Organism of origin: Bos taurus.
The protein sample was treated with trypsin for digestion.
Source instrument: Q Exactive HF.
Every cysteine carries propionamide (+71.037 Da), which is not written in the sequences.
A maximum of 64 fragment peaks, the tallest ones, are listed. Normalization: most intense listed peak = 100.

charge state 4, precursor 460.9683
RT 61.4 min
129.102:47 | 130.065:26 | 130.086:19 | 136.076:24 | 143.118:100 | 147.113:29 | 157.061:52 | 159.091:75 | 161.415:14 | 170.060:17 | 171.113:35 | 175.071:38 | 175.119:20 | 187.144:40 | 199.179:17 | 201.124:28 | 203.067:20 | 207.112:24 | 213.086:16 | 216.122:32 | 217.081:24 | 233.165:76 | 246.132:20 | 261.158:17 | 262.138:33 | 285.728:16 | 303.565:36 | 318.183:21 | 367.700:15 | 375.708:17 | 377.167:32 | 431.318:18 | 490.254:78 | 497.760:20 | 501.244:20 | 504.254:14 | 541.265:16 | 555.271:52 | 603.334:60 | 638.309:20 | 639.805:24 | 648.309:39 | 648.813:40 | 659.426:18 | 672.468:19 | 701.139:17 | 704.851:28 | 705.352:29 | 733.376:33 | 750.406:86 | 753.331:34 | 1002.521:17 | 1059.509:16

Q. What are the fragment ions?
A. y1 (175.12), y3 (501.24), y4 (638.31), y5 (753.33), y5^2+ (377.17), y7^2+ (497.76), y8^2+ (555.27), y9^2+ (648.31), y10^2+ (704.85), b2 (203.07), y9-NH3^2+ (639.81), a2 (175.07), imm(Y) (136.08), imm(W) (159.09), y9^2+ isotope (648.81), y10^2+ isotope (705.35)

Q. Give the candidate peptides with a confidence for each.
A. SDETLWDKLDHYYR
Reliability: almost certain, 99%
Probable second peptide in the scan: GLFIIDDK (2+, m/z 460.76): y1 (147.11), b2 (171.11), y2 (262.14), b3 (318.18), y4 (490.25), y5 (603.33), y6 (750.41)